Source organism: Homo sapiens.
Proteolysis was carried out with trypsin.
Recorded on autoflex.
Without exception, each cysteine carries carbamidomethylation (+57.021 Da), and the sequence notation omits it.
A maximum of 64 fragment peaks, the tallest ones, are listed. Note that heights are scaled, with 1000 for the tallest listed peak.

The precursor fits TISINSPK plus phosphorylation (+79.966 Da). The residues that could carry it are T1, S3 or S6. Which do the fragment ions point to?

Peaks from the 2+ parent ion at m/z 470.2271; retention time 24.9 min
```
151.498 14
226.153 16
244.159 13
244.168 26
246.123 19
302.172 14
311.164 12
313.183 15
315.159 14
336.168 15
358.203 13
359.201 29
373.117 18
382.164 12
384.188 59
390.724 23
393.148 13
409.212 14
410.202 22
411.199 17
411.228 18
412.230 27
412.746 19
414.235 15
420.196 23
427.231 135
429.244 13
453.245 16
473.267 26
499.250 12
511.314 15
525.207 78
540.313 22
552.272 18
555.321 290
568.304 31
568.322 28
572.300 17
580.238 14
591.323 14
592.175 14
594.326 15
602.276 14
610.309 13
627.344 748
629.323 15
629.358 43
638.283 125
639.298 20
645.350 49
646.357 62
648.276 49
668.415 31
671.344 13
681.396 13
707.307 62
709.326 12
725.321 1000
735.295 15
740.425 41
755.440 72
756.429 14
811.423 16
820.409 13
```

Modified at S6: TISINS[+79.9663]PK. When tested against b3 at 302.172, y4 at 525.207 and y5 at 638.283, the placement at S6 holds and the placement at S3 does not. Checked against y4 at 525.207, y5 at 638.283 and y6 at 725.321: S6 fits, no fit for T1.

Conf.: 99%
Ions assigned: [(244.17, "y2 +PK"), (525.21, "y4 +NS[+79.9663]"), (638.28, "y5 +I"), (725.32, "y6 +S"), (302.17, "b3 +TIS"), (226.15, "y2-18"), (313.18, "y3-98"), (393.15, "y3-18"), (427.23, "y4-98"), (540.31, "y5-98"), (627.34, "y6-98"), (707.31, "y6-18"), (740.43, "y7-98"), (820.41, "y7-18"), (411.20, "y7-17^2")]